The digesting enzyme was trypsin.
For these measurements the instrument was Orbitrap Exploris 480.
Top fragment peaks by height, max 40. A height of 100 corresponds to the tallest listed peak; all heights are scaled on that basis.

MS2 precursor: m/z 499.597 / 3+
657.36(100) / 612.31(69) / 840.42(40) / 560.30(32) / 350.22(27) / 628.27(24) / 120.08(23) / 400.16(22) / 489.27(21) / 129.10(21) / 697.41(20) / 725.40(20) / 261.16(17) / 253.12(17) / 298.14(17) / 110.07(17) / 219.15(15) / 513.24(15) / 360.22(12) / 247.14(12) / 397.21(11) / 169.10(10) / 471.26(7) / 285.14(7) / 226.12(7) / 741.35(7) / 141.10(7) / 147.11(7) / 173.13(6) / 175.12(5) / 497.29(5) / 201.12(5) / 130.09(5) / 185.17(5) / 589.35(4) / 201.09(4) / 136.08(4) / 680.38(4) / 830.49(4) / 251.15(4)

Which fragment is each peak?
147.11 = y1, 261.16 = y2, 360.22 = y3, 489.27 = y4, 560.30 = y5, 657.36 = y6, 350.22 = b3, 497.29 = b4, 612.31 = b5, 725.40 = b6, 840.42 = b7, 129.10 = y1-H2O, 130.09 = y1-NH3, 471.26 = y4-H2O, 185.17 = a2, 697.41 = a6, 141.10 = int. PA-CO, 169.10 = int. PA, 201.09 = int. AE, 251.15 = int. IH, 285.14 = int. HF, 298.14 = int. PAE, 397.21 = int. IDPA, 400.16 = int. HFD, 513.24 = int. IHFD, 110.07 = immonium H, 120.08 = immonium F

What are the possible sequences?
VIHFDIDPAEVNK
Reliability: 0.99

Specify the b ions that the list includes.
b3, b4, b5, b6 and b7.

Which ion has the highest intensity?
m/z 657.36 = y6; the last 6 residues (PAEVNK), charge 1+.